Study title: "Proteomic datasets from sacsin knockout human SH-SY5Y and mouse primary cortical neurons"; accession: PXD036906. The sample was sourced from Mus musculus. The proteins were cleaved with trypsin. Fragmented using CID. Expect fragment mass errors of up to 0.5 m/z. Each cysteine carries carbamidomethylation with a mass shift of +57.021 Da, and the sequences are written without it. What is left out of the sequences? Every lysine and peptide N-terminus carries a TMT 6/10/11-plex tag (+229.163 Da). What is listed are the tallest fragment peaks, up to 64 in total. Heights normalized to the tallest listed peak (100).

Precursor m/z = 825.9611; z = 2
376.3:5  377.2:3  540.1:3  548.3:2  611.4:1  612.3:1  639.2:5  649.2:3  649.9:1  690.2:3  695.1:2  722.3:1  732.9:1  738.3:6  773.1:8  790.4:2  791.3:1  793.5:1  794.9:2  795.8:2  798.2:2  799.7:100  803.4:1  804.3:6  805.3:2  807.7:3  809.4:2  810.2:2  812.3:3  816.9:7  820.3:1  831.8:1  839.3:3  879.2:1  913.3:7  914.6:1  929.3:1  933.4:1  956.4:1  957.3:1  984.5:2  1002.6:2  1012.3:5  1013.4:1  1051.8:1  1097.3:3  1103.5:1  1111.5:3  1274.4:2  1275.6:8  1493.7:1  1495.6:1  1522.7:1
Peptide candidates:
- FYVVTYTGDK (0.99)
Monoisotopic mass: 1649.9071 Da | Precursor error: +0.4 ppm | Bond coverage: 8 of 9 | Residues the ladder does not order: G8-D9
What each peak is:
y1: 376.3
b2: 540.1
y3: 548.3
b3: 639.2
y4: 649.2
b4: 738.3
y5: 812.3
prec-18^2: 816.9
b5: 839.3
y6: 913.3
b6-18: 984.5
b6: 1002.6
y7: 1012.3
y7 M+1: 1013.4
b7: 1103.5
y8: 1111.5
y9: 1274.4
b9: 1275.6